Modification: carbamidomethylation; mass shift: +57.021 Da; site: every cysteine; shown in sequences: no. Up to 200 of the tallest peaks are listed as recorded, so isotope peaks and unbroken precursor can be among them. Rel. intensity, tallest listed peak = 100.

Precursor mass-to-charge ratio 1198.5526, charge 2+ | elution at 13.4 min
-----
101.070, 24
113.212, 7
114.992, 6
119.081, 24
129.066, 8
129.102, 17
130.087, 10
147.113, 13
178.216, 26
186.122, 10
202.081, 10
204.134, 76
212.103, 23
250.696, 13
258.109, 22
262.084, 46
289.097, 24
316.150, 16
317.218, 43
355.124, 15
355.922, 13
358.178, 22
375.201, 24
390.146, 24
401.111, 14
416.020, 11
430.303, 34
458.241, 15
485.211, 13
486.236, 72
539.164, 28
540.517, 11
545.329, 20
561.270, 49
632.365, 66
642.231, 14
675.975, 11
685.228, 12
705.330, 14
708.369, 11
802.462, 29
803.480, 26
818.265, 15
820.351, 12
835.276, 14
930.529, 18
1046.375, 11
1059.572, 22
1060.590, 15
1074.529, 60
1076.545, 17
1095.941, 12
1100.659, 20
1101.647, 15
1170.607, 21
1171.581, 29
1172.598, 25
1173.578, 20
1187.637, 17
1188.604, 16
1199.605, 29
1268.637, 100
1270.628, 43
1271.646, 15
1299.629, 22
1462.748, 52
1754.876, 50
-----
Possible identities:
* TCQENSDVFQQEQGISDLLGK - high, 99%
PTMs: only the fixed ones; Molecular formula: C99H158N28O39S; Calculated mass: 2395.0962 Da; Intensity explained: 37%; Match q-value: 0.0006
Fragment annotation: Q immonium = 101.07, y_1-H2O = 129.10, y_1-NH3 = 130.09, y_1 = 147.11, y_2-H2O = 186.12, y_2 = 204.13, b_2 = 262.08, int ISD = 316.15, y_3 = 317.22, int VFQ = 375.20, b_3 = 390.15, y_4 = 430.30, y_5 = 545.33, y_6 = 632.37, y_8 = 802.46, b_7-NH3 = 818.27, b_7 = 835.28, y_9 = 930.53, y_10 = 1059.57, y_11-NH3 = 1170.61, y_11 = 1187.64, y_13 = 1462.75

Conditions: Peptides were generated by digestion with trypsin. Instrument of acquisition: Orbitrap Fusion Lumos.